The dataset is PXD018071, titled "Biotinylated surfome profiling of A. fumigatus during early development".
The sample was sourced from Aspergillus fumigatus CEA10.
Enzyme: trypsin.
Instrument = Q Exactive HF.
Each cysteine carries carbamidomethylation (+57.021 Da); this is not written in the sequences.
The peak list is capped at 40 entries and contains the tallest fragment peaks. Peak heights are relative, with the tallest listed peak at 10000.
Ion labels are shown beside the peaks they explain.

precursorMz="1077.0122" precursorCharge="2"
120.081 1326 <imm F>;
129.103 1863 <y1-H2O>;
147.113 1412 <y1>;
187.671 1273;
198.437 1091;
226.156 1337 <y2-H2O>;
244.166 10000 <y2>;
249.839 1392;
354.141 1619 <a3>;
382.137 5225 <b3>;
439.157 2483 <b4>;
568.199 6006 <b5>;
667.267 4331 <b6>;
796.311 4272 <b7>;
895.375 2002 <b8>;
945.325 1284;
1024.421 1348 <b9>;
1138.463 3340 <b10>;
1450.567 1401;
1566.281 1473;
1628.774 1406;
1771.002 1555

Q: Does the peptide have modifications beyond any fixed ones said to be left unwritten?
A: Yes, modified as follows: acetylation on the N-terminus.

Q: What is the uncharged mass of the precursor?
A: A neutral mass of 2152.010 Da follows from (m/z − 1.00728) × 2.

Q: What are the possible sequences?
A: [Acetyl]-SDHGEVEVENPSGAFQALPK
Reliability: very high

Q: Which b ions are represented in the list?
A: b3, b4, b5, b6, b7, b8, b9 and b10.

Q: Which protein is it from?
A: Ribosomal protein S5 (RPS5, A0A229Y2Z7), residues 2 to 21.

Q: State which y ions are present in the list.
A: y1 and y2.

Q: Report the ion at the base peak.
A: That peak, m/z 244.166, is y2: the last 2 residues (PK), charge 1+.